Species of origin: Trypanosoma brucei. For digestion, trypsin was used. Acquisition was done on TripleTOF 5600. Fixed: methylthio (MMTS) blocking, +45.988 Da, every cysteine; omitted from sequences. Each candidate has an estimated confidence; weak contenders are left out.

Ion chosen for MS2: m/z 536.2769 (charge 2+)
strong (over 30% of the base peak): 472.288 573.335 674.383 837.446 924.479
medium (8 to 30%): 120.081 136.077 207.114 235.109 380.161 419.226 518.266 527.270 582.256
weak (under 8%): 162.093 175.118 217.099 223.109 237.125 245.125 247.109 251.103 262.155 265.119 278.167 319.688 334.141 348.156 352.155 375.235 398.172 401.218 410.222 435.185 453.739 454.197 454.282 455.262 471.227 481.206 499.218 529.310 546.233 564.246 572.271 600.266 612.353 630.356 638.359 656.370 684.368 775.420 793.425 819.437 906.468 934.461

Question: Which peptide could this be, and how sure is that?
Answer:
1. FSYTTPISR [very high, 99%]

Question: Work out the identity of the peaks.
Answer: 837.446: y7; 674.383: y6; 472.288: y4; 573.335: y5; 924.479: y8; 527.270: p-H2O++; 235.109: b2; 120.081: F immonium; 380.161: b3-H2O; 136.077: Y immonium; 207.114: a2; 582.256: b5-H2O; 419.226: y7++; 906.468: y8-H2O; 499.218: b4; 455.262: y4-NH3; 481.206: b4-H2O; 600.266: b5; 819.437: y7-H2O; 398.172: b3; 410.222: y7-H2O++; 265.119: int(YT); 334.141: int(SYT-H2O); 237.125: int(YT-CO); 223.109: int(SY-CO); 352.155: int(SYT); 278.167: y5-H2O++; 453.739: y8-H2O++; 471.227: a4; 375.235: y3; 656.370: y6-H2O; 247.109: int(YT-H2O); 217.099: b2-H2O; 251.103: int(SY); 572.271: a5; 245.125: y2-NH3; 175.118: y1; 454.282: y4-H2O

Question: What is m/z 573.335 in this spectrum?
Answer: The peak at m/z 573.335 is y5: the last 5 residues (TPISR), charge 1+.

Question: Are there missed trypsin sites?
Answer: No missed cleavages.

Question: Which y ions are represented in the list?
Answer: y1, y3, y4, y5, y6, y7 and y8.